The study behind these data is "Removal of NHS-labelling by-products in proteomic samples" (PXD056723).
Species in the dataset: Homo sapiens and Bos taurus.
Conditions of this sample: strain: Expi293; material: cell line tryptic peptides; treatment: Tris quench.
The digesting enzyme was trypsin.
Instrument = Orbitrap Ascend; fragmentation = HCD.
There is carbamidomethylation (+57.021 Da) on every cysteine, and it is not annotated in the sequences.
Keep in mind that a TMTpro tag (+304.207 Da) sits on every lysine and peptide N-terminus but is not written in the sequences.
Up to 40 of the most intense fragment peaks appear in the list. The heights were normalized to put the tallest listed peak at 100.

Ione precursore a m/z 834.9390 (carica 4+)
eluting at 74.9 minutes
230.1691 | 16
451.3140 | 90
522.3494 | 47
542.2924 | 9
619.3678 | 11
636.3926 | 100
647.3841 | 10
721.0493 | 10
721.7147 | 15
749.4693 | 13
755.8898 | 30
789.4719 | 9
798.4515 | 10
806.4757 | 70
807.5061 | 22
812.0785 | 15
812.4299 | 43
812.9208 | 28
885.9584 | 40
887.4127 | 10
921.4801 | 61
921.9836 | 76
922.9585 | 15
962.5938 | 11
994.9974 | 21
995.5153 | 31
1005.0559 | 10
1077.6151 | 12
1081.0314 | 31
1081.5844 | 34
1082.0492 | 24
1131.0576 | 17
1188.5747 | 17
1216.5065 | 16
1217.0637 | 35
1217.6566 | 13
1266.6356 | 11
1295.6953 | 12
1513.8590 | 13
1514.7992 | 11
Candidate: HLVGGERDPMNLFAFGDVDGVGINAK [very likely]
Molecular formula: C136[13C]14H236N36[15N]4O43S
Calculated monoisotopic mass: 3335.7582 Da
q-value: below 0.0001
Protein's organism: Homo sapiens
Precursor neutral mass: 3335.727 Da
Order taken from the database: H1-N11, G16-D17, G20-G22
Fragment annotation: y3 636.3926, y1 451.3140, b14 2+ iso1 921.9836, b14 2+ 921.4801, y2 522.3494, b12 2+ 812.4299, b13 2+ 885.9584, b17 2+ 1081.0314, b11 2+ 755.8898, b15 2+ 994.9974, y4 749.4693, y8 1077.6151, y7 962.5938, y3-NH3 619.3678, y5-NH3 789.4719